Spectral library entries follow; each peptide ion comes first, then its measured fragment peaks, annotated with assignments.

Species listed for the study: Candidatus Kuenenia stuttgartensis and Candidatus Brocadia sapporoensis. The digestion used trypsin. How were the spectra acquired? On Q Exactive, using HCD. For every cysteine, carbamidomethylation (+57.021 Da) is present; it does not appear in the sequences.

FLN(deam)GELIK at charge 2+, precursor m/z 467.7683
<pre>
70.066;5
72.082;8
74.061;1
84.045;1 <immonium E-H2O>
84.082;6 <immonium K-NH3>
86.097;43 <immonium L/I>
87.056;1
102.056;2 <immonium E>
110.072;2
120.081;100 <immonium F>
129.103;7 <y1-H2O>
130.087;5 <y1-NH3>
136.076;2
147.113;8 <y1>
173.056;2 <int N(deam)G>
175.120;3
187.072;1 <int GE>
197.129;1
199.181;2
219.150;6
233.166;28 <a2>
242.187;1 <y2-H2O>
243.134;2 <int EL>
247.145;2
260.198;8 <y2>
261.161;3 <b2>
300.156;4 <int GEL>
302.099;18 <int N(deam)GE>
370.161;1
373.282;3 <y3>
387.188;2
397.173;2
415.184;12 <int LN(deam)GE>
500.273;1
528.268;2
559.348;5 <y5>
575.318;1
674.374;10 <y6>
688.401;3
787.459;3 <y7>
</pre>
Confidence: 0.99